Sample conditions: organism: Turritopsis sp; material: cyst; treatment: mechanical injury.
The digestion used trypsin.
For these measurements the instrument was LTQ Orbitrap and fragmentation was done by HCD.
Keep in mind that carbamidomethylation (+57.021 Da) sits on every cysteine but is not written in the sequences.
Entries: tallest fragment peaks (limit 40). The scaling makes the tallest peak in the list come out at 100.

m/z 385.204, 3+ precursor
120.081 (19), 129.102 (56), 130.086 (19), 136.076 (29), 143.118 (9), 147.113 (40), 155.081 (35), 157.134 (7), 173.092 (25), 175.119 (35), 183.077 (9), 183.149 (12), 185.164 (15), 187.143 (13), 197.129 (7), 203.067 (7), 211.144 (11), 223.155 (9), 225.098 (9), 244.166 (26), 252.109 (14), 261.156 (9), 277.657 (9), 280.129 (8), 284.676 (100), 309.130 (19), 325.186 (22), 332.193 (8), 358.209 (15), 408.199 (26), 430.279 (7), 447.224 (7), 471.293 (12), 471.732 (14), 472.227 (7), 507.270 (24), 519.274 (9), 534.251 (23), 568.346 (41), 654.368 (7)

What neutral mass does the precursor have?
Result 1152.590 Da; calc: (m/z − 1.00728) × 3.

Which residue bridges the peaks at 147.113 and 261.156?
The gap is 114.043, which matches asparagine (N), residue mass 114.043.

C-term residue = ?
K (lysine).

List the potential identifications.
NHGVVLSDANK
ID confidence: 99%

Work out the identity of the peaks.
129.102 = y1-H2O, 147.113 = y1, 408.199 = b4, 507.270 = b5, 534.251 = y5, 130.086 = y1-NH3, 309.130 = b3, 252.109 = b2, 261.156 = y2, 332.193 = y3, 447.224 = y4